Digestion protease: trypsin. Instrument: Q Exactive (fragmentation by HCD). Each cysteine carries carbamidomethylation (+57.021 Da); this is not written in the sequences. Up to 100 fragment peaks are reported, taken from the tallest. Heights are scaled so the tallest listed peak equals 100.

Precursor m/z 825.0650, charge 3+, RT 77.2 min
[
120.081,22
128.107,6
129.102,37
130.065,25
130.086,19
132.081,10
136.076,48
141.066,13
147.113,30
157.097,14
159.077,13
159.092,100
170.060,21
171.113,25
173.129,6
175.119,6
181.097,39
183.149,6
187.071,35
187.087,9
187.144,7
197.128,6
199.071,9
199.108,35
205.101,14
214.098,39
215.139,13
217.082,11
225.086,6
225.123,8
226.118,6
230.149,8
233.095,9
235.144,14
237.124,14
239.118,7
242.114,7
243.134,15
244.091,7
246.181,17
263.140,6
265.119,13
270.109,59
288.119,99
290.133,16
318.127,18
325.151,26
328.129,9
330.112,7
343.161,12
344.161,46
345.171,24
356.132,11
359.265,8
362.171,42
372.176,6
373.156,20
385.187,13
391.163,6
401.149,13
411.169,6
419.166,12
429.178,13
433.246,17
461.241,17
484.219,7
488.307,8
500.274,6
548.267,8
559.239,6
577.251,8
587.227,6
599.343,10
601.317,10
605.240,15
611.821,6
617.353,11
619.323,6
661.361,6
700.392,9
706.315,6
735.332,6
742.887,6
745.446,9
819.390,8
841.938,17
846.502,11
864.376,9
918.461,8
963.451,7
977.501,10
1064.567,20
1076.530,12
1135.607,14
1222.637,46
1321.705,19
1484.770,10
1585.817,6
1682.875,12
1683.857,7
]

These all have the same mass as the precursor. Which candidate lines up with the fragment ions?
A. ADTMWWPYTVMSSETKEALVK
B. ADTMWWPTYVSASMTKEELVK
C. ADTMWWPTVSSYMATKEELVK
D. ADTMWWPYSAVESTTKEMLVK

(B)
Matches (b and y ions) = 14 for A, 21 for B, 16 for C and 10 for D.

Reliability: confident, 99%
Labelled peaks:
129.102 → y1-H2O
130.086 → y1-NH3
136.076 → Y immonium
147.113 → y1
159.077 → a2
159.092 → W immonium
171.113 → int. PT-CO
181.097 → int. PT-H2O
187.071 → b2
199.071 → int. DT-H2O
199.108 → int. PT
205.101 → int. TM-CO
215.139 → int. EL-CO
217.082 → int. DT
225.123 → int. EL-H2O
230.149 → int. TK
233.095 → int. TM
235.144 → int. YV-CO
237.124 → int. TY-CO
243.134 → int. EL
246.181 → y2
263.140 → int. YV
265.119 → int. TY
270.109 → b3-H2O
288.119 → b3
290.133 → int. MW-CO
318.127 → int. MW
344.161 → int. PTY-H2O
359.265 → y3
362.171 → int. PTY
372.176 → int. EEL
385.187 → int. WPT
391.163 → int. ASMT
401.149 → b4-H2O
461.241 → int. PTYV
488.307 → y4
500.274 → int. KEEL
587.227 → b5-H2O
599.343 → y5-H2O
605.240 → b5
611.821 → y11²⁺
617.353 → y5
661.361 → y12²⁺
742.887 → y13²⁺
745.446 → y6
819.390 → prec-NH3³⁺
841.938 → y15²⁺
846.502 → y7
1064.567 → y9
1135.607 → y10
1222.637 → y11
1321.705 → y12
1484.770 → y13
1585.817 → y14
1682.875 → y15